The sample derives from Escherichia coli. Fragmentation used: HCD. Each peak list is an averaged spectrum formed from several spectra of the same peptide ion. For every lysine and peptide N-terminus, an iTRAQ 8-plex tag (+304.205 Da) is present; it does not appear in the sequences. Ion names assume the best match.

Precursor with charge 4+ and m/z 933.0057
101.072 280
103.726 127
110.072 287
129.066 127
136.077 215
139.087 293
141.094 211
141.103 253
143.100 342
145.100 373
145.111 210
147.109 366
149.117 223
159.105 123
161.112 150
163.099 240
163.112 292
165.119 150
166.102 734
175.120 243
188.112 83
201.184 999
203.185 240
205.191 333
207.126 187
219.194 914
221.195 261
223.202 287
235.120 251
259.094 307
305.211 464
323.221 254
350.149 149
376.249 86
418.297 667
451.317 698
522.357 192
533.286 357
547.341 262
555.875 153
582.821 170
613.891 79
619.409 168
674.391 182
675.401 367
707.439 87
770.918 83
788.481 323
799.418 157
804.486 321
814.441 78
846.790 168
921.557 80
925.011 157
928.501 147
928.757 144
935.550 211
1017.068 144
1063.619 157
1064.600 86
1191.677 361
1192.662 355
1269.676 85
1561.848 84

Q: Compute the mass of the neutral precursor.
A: (m/z − 1.00728) × 4 = 3727.994 Da.

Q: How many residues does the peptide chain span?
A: Number of residues: 25.

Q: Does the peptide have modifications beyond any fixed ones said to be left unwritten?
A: Modifications to report: none.

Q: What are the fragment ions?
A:
y1 +K: 451.317
y4^2 +LNK: 555.875
y13^2: 1017.068
y17^3: 814.441
y18^2 +P: 1269.676
y18^3: 846.790
b1 +I: 418.297
b2 +E: 547.341
b3 +Q: 675.401
b4 +L: 788.481
b5 +F: 935.550
b6 +Q: 1063.619
b7 +Q: 1191.677
b10^2 +PHD: 770.918
b11^2 +G: 799.418
precursor-H2O^4: 928.501
precursor-NH3^4: 928.757
int. PHD: 350.149
immonium Q: 101.072
immonium H: 110.072
immonium Y: 136.077
intact tag: 305.211
b7 isotope: 1192.662

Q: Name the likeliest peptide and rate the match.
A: IEQLFQQPHDGVTGVNTGYDDLNKK
P(correct): 0.99